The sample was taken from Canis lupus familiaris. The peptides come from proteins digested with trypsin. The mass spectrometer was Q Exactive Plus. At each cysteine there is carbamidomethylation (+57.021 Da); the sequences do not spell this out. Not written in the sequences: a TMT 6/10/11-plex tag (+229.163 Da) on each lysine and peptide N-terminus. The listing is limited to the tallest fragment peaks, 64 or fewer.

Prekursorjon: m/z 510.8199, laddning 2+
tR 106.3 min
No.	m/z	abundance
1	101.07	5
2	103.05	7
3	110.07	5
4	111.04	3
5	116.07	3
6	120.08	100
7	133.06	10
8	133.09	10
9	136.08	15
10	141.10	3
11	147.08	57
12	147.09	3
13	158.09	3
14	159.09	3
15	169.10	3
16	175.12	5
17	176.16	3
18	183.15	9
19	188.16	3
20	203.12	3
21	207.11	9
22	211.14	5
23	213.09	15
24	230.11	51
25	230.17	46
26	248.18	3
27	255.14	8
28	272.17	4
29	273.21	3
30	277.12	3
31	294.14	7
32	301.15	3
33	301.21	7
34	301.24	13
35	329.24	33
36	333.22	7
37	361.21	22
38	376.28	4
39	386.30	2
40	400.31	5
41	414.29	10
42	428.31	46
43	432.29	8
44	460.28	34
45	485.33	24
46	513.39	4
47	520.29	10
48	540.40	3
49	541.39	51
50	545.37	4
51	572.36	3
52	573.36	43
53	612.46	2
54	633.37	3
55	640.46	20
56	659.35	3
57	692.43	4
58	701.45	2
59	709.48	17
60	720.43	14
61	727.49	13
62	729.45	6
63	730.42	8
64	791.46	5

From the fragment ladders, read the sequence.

The precursor ion at m/z 510.8199 carries charge 2+, so its neutral mass is 1019.625 Da.

b series (read from the N-terminus; start 1.007, a proton):
b1 329.24: +328.23 = V with the terminal +229.16
b2 428.31: +99.07 = V
b3 541.39: +113.08 = L/I
b4 640.46: +99.07 = V
b5 727.49: +87.03 = S
MH+ less water exceeds the last b ion by 275.13, corresponding to a gap consistent with F + Q

The steps fix VVLVS{275.13}, where a mass stands for residues that they leave open. L is written for L/I.

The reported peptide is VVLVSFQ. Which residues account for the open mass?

FQ accounts for the 275.13 gap (calc. 275.127).
Total: 1019.622 Da calculated, 1019.625 Da from the precursor.

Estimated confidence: 0.98
What each peak is: Q immonium = 101.07; F immonium = 120.08; y1 = 147.08; whole tag = 230.17; y2-NH3 = 277.12; y2 = 294.14; a1 = 301.24; b1 = 329.24; a2 = 400.31; b2 = 428.31; a3 = 513.39; b3 = 541.39; a4 = 612.46; b4 = 640.46; b5-H2O = 709.48; b5 = 727.49